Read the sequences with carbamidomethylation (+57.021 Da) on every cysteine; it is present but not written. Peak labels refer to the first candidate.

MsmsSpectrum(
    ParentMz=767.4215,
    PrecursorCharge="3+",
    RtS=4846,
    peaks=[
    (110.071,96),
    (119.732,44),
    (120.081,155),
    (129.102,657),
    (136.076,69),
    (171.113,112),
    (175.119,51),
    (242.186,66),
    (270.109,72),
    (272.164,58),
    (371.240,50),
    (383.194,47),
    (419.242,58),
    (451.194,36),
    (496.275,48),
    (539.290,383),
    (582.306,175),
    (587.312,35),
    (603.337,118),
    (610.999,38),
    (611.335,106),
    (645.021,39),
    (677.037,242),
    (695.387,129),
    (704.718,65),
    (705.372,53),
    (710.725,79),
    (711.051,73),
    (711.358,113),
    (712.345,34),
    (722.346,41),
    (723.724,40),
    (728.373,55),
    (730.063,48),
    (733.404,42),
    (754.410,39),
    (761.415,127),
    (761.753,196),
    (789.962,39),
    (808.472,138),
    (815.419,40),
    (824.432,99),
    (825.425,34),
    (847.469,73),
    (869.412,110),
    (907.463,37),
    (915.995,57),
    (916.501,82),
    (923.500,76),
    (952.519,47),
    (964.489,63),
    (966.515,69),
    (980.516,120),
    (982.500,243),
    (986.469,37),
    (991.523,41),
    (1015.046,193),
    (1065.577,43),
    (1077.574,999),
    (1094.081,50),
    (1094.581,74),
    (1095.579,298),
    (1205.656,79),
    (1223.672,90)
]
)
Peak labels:
175.12: y1 +R
419.24: y3 +FP
582.31: y4 +Y
695.39: y5 +L
808.47: y6 +L
923.50: y7 +D
980.52: y8 +G
1077.57: y9 +P
539.29: y9(2+)
1205.66: y10 +K
603.34: y10(2+)
789.96: y13(2+) +FLL
847.47: y14(2+) +D
916.00: y15(2+) +H
966.52: y16(2+) +T
677.04: y17(3+) +P
1065.58: y18(2+) +T
1094.08: y19(2+) +G
171.11: b2 +IG
272.16: b3 +T
722.35: b7
869.41: b8 +F
982.50: b9 +L
1095.58: b10 +L
1223.67: b11 +K
1015.05: b18(2+)
964.49: b9-18
761.42: parent-18(3+)
761.75: parent-17(3+)
242.19: internal LK
270.11: internal PGD
383.19: internal PGDL
451.19: internal PTHD
496.28: internal PGDLL
110.07: immonium H
120.08: immonium F
136.08: immonium Y
916.50: y15(2+) isotope
1094.58: y19(2+) isotope
Likeliest peptide: IGTPTHDFLLKPGDLLYFPR (prob. 99%)
Modifications: none | Molecular formula: C110H166N26O28 | Mass error: +2.7 ppm | Share of listed intensity explained: 73% | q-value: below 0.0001 | Organism: Mus musculus

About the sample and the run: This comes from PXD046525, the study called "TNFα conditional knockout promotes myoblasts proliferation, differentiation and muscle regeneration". Biological source: Mus musculus. Peptides were generated by digestion with trypsin. Which instrument and fragmentation? Orbitrap Exploris 480 and HCD.